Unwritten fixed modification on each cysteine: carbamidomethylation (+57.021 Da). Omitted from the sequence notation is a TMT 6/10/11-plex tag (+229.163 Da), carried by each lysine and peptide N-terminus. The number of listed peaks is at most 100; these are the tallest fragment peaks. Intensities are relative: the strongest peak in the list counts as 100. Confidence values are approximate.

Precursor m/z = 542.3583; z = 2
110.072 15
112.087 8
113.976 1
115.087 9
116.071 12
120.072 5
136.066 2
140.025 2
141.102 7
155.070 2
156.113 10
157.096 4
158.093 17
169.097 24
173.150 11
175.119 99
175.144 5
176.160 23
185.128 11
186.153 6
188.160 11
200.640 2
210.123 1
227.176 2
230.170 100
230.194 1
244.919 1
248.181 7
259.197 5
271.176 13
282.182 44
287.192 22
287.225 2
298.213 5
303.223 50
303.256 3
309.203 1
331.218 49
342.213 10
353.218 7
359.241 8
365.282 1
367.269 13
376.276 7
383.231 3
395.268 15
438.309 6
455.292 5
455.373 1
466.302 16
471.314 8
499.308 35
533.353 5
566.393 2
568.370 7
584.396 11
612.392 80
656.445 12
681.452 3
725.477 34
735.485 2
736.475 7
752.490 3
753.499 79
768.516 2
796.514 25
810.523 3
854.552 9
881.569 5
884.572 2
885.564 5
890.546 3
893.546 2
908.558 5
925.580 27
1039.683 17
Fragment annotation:
Imm-R-NH3: 112.087
PA-CO internal: 141.102
y1-NH3: 158.093
PA internal: 169.097
y1: 175.119
AL internal: 185.128
LI internal: 227.176
whole tag: 230.170
y2-NH3: 271.176
PAL internal: 282.182
ALI internal: 298.213
a1: 303.223
b1: 331.218
y3-NH3: 342.213
y3: 359.241
PALI internal: 395.268
PALIA internal: 466.302
a3: 471.314
b3: 499.308
parent-H2O^2: 533.353
a4: 584.396
b4: 612.392
y6: 656.445
b5: 725.477
y7-NH3: 736.475
y7: 753.499
a6: 768.516
b6: 796.514
Suggested sequence: TPALIALR, probability 0.99
Modified residues: only the fixed ones | Elemental formula: C47[13C]4H91N12[15N]O12 | Error: +0.5 ppm | Intensity explained: 72% | Backbone bonds with an ion: 7 of 7 | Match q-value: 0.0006 | Observed mass: 1082.702 Da

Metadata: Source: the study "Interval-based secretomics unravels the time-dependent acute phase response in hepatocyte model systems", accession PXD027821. Species sampled: Homo sapiens. Conditions of this sample: material: secretome (cell culture supernatant). Proteolytic enzyme: trypsin. Source instrument: Q Exactive.